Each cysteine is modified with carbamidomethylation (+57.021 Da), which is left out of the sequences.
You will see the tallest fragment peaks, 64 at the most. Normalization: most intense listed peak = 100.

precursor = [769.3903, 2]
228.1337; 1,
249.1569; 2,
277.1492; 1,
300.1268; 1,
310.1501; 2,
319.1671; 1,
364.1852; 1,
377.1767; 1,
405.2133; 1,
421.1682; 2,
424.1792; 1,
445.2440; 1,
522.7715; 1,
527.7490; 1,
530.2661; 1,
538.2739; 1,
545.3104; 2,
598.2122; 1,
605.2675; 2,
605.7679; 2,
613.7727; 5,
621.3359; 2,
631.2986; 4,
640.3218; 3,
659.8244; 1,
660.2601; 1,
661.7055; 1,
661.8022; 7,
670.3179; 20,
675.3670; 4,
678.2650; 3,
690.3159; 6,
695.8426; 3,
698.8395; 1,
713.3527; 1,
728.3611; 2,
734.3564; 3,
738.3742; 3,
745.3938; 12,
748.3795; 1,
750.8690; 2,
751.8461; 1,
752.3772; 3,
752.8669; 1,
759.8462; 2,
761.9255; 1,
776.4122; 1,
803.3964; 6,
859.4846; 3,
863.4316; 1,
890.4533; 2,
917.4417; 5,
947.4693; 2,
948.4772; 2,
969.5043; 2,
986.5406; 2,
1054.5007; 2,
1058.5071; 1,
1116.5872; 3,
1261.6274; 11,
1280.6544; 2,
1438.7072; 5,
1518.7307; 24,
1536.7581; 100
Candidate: LYSVQGNTLKDDGK
Certainty: 90%
Lower-ranked matches: none
PTMs: none | Precursor mass error: -8.0 ppm | Precursor neutral mass: 1536.766 Da | Stretches of unproven order: L1-Y2, L9-D11, D12-K14
Peak labels: a(2) = 249.1569, b(2) = 277.1492, y(3) = 319.1671, b(3) = 364.1852, b(4)-H2O = 445.2440, y(10)^2 = 538.2739, b(6)-NH3 = 631.2986, y(6) = 675.3670, y(7) = 776.4122, b(8) = 863.4316, y(8) = 890.4533, y(9) = 947.4693, y(9) M+1 = 948.4772, y(10)-NH3 = 1058.5071, y(12) = 1261.6274
Probably mixed in: VVLGDHNLNTNEGR (2+, m/z 769.39): b(6) = 621.3359, y(6) = 690.3159, y(7) = 803.3964, y(8) = 917.4417, y(9) = 1054.5007, y(13) = 1438.7072

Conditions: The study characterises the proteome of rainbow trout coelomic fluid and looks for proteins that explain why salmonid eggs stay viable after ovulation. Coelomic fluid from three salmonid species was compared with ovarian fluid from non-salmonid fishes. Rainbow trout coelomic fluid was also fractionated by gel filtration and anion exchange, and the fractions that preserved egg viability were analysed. Digestion: trypsin. The instrument used was timsTOF Pro.